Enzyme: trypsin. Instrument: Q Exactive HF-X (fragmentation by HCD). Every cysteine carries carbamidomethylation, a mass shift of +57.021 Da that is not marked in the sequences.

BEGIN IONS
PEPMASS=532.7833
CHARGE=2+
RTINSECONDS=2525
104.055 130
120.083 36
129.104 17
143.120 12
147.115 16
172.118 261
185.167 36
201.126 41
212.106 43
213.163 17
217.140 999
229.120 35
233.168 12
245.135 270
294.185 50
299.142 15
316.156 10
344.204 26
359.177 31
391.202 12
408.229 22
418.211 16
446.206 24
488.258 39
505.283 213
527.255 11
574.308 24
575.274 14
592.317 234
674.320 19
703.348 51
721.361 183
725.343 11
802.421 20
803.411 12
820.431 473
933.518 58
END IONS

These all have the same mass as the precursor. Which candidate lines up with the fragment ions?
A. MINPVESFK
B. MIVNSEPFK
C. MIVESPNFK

C, namely MIVESPNFK.

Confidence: 99%
Fragment ions: 147.12 is y1 +K, 294.19 is y2 +F, 408.23 is y3 +N, 505.28 is y4 +P, 592.32 is y5 +S, 721.36 is y6 +E, 820.43 is y7 +V, 933.52 is y8 +I, 245.14 is b2 +MI, 344.20 is b3 +V, 129.10 is y1-H2O, 391.20 is y3-NH3, 488.26 is y4-NH3, 574.31 is y5-H2O, 703.35 is y6-H2O, 802.42 is y7-H2O, 803.41 is y7-NH3, 217.14 is a2, 185.17 is internal-IV-CO, 201.13 is internal-VE-CO, 212.11 is internal-PN, 213.16 is internal-IV, 229.12 is internal-VE, 316.16 is internal-VES, 359.18 is internal-PNF, 446.21 is internal-SPNF, 104.06 is imm. M, 120.08 is imm. F